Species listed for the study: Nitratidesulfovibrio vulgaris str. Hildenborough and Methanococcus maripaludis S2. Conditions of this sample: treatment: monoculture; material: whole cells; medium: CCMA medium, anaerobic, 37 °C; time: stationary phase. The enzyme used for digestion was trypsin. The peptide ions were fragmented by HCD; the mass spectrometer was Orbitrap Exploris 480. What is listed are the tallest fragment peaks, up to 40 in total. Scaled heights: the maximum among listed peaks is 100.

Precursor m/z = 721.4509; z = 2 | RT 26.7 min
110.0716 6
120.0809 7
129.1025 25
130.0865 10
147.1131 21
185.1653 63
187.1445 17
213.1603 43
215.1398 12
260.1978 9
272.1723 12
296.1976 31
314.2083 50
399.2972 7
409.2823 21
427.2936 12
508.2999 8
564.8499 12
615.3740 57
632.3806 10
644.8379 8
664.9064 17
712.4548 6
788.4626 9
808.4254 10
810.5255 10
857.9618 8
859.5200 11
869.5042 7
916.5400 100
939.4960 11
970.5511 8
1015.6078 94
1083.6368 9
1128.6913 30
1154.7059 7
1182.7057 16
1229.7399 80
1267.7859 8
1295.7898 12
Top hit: IVTIVGARPQFIK
Match confidence: very high, 99%
PTMs: none; Precursor error: +3.9 ppm; Organism: Methanococcus maripaludis
Peak annotations: F immonium = 120.0809; y1-H2O = 129.1025; y1-NH3 = 130.0865; y1 = 147.1131; a2 = 185.1653; int(TI-CO) = 187.1445; b2 = 213.1603; int(TI) = 215.1398; y2 = 260.1978; b3-H2O = 296.1976; b3 = 314.2083; a4 = 399.2972; b4-H2O = 409.2823; b4 = 427.2936; y10++ = 564.8499; y11++ = 615.3740; y5 = 632.3806; y12++ = 664.9064; b8 = 810.5255; y7 = 859.5200; y8 = 916.5400; y9 = 1015.6078; y10 = 1128.6913; a11 = 1154.7059; b11 = 1182.7057; y11 = 1229.7399; a12 = 1267.7859; b12 = 1295.7898